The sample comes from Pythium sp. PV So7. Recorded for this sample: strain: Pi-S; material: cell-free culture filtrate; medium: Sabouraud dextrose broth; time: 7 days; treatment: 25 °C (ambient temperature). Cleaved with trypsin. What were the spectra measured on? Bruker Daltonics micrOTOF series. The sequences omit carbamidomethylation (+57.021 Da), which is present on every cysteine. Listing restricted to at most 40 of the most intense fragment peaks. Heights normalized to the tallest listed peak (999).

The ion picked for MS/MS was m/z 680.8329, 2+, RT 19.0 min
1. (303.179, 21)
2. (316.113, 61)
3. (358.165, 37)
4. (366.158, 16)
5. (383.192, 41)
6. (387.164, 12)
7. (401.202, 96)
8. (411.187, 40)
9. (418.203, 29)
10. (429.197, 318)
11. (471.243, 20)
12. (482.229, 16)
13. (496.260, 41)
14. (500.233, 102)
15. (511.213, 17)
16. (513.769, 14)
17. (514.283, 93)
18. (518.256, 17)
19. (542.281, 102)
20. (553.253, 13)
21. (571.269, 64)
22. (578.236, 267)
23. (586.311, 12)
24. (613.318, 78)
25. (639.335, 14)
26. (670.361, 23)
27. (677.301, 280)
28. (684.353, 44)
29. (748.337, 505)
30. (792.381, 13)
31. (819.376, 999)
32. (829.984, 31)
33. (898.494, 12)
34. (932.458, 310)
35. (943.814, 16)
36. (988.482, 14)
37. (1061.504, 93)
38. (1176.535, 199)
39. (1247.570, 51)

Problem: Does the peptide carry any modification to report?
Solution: No modifications to list.

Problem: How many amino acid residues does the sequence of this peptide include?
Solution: 13 amino acid residues.

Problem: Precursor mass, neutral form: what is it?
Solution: It comes to 1359.651 Da, via (m/z − 1.00728) × 2.

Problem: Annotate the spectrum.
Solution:
303.179  y3
418.203  y4
578.236  y5
677.301  y6
748.337  y7
819.376  y8
932.458  y9
1061.504  y10
1176.535  y11
1247.570  y12
429.197  b4
542.281  b5
613.318  b6
684.353  b7
366.158  y7-NH3++
411.187  b4-H2O
401.202  a4
514.283  a5
316.113  internal ADE

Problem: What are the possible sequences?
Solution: IADEIAAVCDGAR 0.99

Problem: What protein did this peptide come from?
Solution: glucan endo-1,3-beta-D-glucosidase (P43SY_009662, A0AAD5LAH7, Pythium insidiosum), residues 93 to 105.

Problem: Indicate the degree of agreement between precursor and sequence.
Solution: From the calculated m/z, 680.8299, an error of +4.4 ppm follows.

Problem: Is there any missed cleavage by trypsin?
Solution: No site was missed.

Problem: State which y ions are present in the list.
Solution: y3, y4, y5, y6, y7, y8, y9, y10, y11 and y12.